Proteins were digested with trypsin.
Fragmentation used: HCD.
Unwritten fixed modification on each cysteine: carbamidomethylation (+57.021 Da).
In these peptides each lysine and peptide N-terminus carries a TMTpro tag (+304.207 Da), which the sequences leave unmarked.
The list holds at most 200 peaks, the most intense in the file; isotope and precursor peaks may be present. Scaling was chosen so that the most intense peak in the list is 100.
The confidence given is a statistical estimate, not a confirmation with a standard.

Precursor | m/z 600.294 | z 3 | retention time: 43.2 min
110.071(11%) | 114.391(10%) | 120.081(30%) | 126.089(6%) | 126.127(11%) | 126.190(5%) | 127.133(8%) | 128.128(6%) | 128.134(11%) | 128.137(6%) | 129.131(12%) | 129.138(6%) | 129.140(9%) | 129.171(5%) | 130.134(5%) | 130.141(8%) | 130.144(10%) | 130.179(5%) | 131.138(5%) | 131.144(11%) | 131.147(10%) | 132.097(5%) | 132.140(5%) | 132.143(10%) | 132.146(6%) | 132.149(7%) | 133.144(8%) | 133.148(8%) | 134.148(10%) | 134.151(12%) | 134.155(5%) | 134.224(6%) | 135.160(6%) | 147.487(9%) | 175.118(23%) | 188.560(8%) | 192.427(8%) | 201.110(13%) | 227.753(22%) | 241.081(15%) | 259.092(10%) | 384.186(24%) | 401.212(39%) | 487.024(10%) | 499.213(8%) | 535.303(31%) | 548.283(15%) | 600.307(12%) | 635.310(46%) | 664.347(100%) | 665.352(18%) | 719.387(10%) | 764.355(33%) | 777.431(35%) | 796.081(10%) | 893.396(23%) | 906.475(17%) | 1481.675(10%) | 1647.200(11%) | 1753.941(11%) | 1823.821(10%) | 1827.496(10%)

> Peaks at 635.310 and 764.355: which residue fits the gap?
Between the peaks lies a gap of 129.045, matching glutamate (E), for which the residue mass is 129.043.

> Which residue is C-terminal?
The residue is arginine (R).

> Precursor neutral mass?
Multiplying (m/z − 1.00728) by 3 gives a neutral mass of 1797.860 Da.

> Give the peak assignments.
ion	m/z
y1	175.12
y3	401.21
y3^2	201.11
y4	548.28
y5	635.31
y6	764.36
y7	893.40
b2	535.30
b3	664.35
b4	777.43
b5	906.48
y3-17	384.19
internal EE-18	241.08
internal EE	259.09
imm. F	120.08
tag reporter	126.13
tag reporter	127.13
tag reporter	128.13
tag reporter	128.13
tag reporter	128.14
tag reporter	129.13
tag reporter	129.14
tag reporter	129.14
tag reporter	130.13
tag reporter	130.14
tag reporter	130.14
tag reporter	131.14
tag reporter	131.14
tag reporter	131.15
tag reporter	132.14
tag reporter	132.14
tag reporter	132.15
tag reporter	132.15
tag reporter	133.14
tag reporter	133.15
tag reporter	134.15
tag reporter	134.15
tag reporter	134.16
tag reporter	135.16
b3+i	665.35

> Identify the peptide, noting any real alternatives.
{"TEELEEESFPER": "secure"}

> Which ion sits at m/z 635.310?
The peak at m/z 635.310 belongs to y5, i.e. the last 5 residues (SFPER), charge 1+.

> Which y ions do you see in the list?
y1, y3, y4, y5, y6 and y7.

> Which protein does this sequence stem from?
Thyroid hormone receptor-associated protein 3 (THRAP3, Q9Y2W1), residues 487 to 498.